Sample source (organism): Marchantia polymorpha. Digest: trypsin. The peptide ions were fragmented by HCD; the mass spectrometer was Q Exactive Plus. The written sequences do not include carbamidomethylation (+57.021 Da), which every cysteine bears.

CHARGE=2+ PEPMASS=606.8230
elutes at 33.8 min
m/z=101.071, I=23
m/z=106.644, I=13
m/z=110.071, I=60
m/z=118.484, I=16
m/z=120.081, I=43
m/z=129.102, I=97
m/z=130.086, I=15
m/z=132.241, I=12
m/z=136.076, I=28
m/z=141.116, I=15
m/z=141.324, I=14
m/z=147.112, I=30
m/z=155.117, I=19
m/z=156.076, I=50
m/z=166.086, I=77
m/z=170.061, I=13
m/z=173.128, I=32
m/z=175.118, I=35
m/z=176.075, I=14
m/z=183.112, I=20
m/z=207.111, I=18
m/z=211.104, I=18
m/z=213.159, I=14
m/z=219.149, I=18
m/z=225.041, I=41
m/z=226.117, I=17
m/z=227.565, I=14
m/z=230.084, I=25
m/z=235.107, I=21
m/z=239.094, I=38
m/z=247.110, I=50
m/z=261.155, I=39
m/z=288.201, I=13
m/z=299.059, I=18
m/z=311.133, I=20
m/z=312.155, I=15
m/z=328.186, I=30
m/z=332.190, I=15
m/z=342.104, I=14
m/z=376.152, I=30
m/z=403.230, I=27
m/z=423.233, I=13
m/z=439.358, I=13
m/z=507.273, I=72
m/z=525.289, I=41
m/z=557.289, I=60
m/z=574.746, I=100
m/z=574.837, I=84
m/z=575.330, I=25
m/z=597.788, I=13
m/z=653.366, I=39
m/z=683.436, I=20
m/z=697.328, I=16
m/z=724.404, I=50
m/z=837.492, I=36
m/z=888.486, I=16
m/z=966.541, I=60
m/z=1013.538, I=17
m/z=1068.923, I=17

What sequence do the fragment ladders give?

The uncharged mass of the precursor at m/z 606.8230 (2+) is 1211.631 Da.

The y ions, taken from the C-terminus, build up from water plus a proton (19.018):
y1 147.112: +128.094 = K
y2 261.155: +114.043 = N
y3 332.190: +71.035 = A
y4 403.230: +71.040 = A
y6 653.366: +250.136 = a gap that could be H + L/I
y7 724.404: +71.038 = A
y8 837.492: +113.088 = L/I
y9 966.541: +129.049 = E
What is left from the last y ion to MH+: 246.10 = a gap that could be M(+15.99) + V

b ladder from the N-terminus, baseline proton = 1.007:
b2 247.110: +246.103 = a gap that could be M(+15.99) + V
b3 376.152: +129.042 = E
b? 697.328: +321.176 = a gap that this step does not resolve

Joining the ladders at b 697.328 and y 653.366: 137.05 = H
Joining the ladders at b 697.328 and y 403.230: 113.09 = L/I

Sequence with mass gaps: [246.103]ELAHLAANK. Leu and Ile weigh the same, so both are written L.

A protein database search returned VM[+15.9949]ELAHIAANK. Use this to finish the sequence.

Gap 246.103 -> VM[+15.9949] (246.104)
Its calculated mass is 1211.633 Da, and the precursor gives 1211.631.

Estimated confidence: confident, 99%
Marked peaks: 110.071 -> imm(H); 129.102 -> y1-H2O+; 130.086 -> y1-NH3+; 147.112 -> y1+; 183.112 -> b2-CH4SO+; 247.110 -> b2+; 261.155 -> y2+; 312.155 -> b3-CH4SO+; 332.190 -> y3+; 376.152 -> b3+; 403.230 -> y4+; 525.289 -> y10-CH4SO++; 557.289 -> y10++; 653.366 -> y6+; 697.328 -> b6+; 724.404 -> y7+; 837.492 -> y8+; 888.486 -> b9-CH4SO+; 966.541 -> y9+